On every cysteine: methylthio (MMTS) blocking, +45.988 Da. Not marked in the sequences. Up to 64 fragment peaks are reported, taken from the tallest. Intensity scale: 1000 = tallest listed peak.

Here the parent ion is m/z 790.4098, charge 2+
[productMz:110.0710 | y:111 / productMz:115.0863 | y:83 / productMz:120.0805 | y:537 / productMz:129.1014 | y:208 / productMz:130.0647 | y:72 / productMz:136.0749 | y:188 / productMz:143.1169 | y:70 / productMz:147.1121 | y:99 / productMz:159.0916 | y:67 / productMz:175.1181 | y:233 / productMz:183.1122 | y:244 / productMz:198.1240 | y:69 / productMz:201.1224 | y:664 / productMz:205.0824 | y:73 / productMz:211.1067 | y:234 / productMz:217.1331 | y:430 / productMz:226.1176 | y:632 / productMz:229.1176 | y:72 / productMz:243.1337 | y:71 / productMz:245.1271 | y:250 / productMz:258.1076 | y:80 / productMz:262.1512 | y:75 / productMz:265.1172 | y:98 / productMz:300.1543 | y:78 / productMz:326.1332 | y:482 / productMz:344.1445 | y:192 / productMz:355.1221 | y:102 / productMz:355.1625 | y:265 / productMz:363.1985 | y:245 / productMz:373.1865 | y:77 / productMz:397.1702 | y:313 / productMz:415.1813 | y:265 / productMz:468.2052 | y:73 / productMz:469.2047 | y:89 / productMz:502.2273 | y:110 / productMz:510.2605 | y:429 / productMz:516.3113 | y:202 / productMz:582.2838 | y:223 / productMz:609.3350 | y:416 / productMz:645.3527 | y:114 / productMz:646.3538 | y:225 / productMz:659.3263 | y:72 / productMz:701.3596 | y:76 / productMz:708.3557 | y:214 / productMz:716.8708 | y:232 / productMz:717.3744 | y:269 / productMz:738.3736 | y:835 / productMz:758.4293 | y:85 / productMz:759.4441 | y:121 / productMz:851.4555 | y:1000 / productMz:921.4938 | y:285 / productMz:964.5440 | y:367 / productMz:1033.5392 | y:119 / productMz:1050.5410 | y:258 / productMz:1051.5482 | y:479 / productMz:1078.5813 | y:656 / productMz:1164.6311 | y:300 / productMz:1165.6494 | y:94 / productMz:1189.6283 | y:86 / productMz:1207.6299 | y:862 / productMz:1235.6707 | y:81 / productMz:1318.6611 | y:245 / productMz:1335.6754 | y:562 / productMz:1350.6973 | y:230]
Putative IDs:
1. FPQENLIEVFTSR | 99%
Theoretical neutral mass: 1578.8042 Da
Precursor mass error: +0.5 ppm
Intensity explained: 65%
Bonds covered: 12 of 12
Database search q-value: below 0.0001
Protein's organism: Saccharomyces cerevisiae
Neutral mass: 1578.805 Da
Interpreted peaks:
m/z 120.08: imm(F)
m/z 175.12: y1
m/z 198.12: int PQ-CO
m/z 201.12: int EV-CO
m/z 211.11: int EV-H2O
m/z 217.13: a2
m/z 226.12: int PQ
m/z 229.12: int EV
m/z 243.13: int IE
m/z 245.13: b2
m/z 258.11: int QE
m/z 262.15: y2
m/z 355.16: int PQE
m/z 363.20: y3
m/z 373.19: b3
m/z 469.20: int PQEN
m/z 502.23: b4
m/z 510.26: y4
m/z 582.28: int PQENL
m/z 609.34: y5
m/z 708.36: y12-NH3++
m/z 716.87: y12++
m/z 717.37: y12++ isotope
m/z 738.37: y6
m/z 851.46: y7
m/z 964.54: y8
m/z 1078.58: y9
m/z 1189.63: y10-H2O
m/z 1207.63: y10
m/z 1318.66: b11
m/z 1335.68: y11

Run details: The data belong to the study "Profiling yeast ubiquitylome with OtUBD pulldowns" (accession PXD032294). The specimen is from Saccharomyces cerevisiae. Experimental condition: material: whole cell lysate, affinity pulldown eluate; medium: YPD; time: mid-exponential phase. The digest was prepared with trypsin. Tandem mass spectra were obtained on Q Exactive.